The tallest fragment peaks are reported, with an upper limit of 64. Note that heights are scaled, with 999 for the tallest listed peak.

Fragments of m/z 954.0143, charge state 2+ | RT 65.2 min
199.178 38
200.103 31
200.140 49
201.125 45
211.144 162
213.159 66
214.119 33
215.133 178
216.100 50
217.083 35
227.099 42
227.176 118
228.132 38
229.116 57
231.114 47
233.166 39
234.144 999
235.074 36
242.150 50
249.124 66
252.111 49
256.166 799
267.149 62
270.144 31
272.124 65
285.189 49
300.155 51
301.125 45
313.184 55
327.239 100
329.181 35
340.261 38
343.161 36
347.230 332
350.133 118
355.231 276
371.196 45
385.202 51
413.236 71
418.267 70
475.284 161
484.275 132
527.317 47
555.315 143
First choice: AALVEAVNHIDDIAGALSK
Reliability: 0.60
Ion assignments:
int(AGA) 200.103
int(LS) 201.125
int(LV) 213.159
int(VN) 214.119
int(VE) 229.116
y2 234.144
int(IAG) 242.150
int(NH) 252.111
b3 256.166
int(VEA) 300.155
a4 327.239
int(GALS) 329.181
y3 347.230
b4 355.231
int(ALVE) 413.236
y4 418.267
y5 475.284
b5 484.275
a6 527.317
b6 555.315

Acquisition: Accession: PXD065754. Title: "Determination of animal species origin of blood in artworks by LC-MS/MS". Recorded for this sample: extract: tryptic peptide digest. Digestion of the proteins employed trypsin. The instrument in this experiment was timsTOF HT.